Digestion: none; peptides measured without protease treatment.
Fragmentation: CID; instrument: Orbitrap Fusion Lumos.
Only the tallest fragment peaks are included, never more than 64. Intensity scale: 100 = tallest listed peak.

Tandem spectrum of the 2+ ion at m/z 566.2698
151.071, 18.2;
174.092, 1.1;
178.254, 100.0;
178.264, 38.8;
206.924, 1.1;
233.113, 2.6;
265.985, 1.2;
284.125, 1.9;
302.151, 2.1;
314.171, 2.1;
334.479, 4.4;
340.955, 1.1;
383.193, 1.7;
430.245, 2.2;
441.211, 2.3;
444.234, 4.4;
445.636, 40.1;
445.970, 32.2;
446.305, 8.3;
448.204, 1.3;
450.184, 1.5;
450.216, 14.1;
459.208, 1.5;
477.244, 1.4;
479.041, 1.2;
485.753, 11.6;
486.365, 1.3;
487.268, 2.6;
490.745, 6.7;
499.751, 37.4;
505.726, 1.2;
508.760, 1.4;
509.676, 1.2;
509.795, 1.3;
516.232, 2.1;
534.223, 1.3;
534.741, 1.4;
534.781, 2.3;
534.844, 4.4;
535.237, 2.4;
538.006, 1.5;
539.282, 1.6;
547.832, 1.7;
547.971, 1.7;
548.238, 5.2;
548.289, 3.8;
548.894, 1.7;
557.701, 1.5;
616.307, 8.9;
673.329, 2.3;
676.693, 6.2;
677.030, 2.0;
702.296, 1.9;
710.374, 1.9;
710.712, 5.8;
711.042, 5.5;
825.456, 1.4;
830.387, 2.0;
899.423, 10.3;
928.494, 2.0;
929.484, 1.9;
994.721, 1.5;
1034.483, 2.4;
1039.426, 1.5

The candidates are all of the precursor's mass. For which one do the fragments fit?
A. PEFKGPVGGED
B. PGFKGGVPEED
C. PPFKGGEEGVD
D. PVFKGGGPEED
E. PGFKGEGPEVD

Option E: PGFKGEGPEVD. A count of matched b and y ions gives 2 for A, 7 for B, 5 for C, 2 for D and 14 for E.

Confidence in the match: firm
Identified fragments:
- 233.113: y2
- 459.208: y4
- 516.232: y5
- 702.296: y7
- 830.387: y8
- 1034.483: y10
- 302.151: b3
- 430.245: b4
- 487.268: b5
- 616.307: b6
- 673.329: b7
- 899.423: b9
- 450.216: b9^2+
- 499.751: b10^2+
- 441.211: b9-H2O^2+
- 490.745: b10-H2O^2+
- 284.125: int(EGP)
- 383.193: int(GPEV)